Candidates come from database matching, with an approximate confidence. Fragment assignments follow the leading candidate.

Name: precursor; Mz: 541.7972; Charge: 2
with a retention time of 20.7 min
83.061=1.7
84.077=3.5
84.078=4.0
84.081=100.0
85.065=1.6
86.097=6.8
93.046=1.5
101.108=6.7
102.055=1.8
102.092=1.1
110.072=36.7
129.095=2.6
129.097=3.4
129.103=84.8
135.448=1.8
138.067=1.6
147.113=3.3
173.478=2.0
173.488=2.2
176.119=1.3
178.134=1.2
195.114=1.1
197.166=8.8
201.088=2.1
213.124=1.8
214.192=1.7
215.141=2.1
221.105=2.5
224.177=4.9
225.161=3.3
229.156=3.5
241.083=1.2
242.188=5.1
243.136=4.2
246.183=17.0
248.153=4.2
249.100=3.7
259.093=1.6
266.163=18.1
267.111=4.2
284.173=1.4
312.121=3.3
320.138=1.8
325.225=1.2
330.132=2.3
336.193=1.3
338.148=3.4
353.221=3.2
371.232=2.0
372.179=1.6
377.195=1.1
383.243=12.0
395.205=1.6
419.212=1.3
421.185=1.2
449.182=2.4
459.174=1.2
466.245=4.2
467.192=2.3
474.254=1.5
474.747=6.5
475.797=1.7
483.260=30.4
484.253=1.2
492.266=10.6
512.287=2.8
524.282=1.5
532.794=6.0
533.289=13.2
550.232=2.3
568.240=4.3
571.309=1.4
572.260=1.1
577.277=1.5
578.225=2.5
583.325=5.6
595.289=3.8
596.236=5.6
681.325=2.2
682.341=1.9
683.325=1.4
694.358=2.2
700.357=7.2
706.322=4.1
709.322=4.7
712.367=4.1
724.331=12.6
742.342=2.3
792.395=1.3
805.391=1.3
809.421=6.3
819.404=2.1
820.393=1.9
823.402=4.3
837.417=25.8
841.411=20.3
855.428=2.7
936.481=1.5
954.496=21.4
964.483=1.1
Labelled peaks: 84.08 [imm(K-NH3)], 86.10 [imm(L/I)], 101.11 [a1], 102.06 [imm(E)], 110.07 [imm(H)], 201.09 [int EA], 214.19 [a2], 215.14 [int LE-CO], 224.18 [b2-H2O], 225.16 [b2-NH3], 229.16 [y2-NH3], 241.08 [int EE-H2O], 242.19 [b2], 243.14 [int LE], 246.18 [y2], 249.10 [int EH-H2O], 259.09 [int EE], 266.16 [int HK], 267.11 [int EH], 312.12 [int EEA-H2O], 320.14 [int AEH-H2O], 330.13 [int EEA], 338.15 [int AEH], 353.22 [b3-H2O], 371.23 [b3], 372.18 [int LEE], 377.20 [int EHK-H2O], 383.24 [y3], 395.21 [int EHK], 419.21 [b7^2+], 459.17 [int EEAE], 466.25 [int AEHK], 467.19 [int EAEH], 474.25 [b8-H2O^2+], 474.75 [b8-NH3^2+], 483.26 [b8^2+], 512.29 [y4], 532.79 [p-H2O^2+], 533.29 [p-NH3^2+], 571.31 [b5], 583.33 [y5], 682.34 [b6-H2O], 683.33 [b6-NH3], 694.36 [y6-H2O], 700.36 [b6], 712.37 [y6], 809.42 [a7], 819.40 [b7-H2O], 820.39 [b7-NH3], 823.40 [y7-H2O], 837.42 [b7], 841.41 [y7], 936.48 [y8-H2O], 954.50 [y8]
Possible sequences:
1) KLEEAEHKV, high, 99%
Molecular formula: C47H79N13O16; Theoretical neutral mass: 1081.5768 Da; Intensity explained: 67%; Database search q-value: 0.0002; Organism: Homo sapiens; Precursor neutral mass: 1081.580 Da; Order not shown by the fragments: none

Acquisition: Sample from Homo sapiens. Sample details: run type: fraction series; strain: SK-N-MC expressing HLA-A*02:01; material: cells; health: Ewing sarcoma; treatment: interferon gamma; dose: 100 IU/mL; time: 24 h; extract: HLA class I peptides (bb7.2 immunoprecipitation); fraction: 9. The workflow contained no protease digestion step. The peptide ions were fragmented by HCD; the mass spectrometer was Orbitrap Fusion.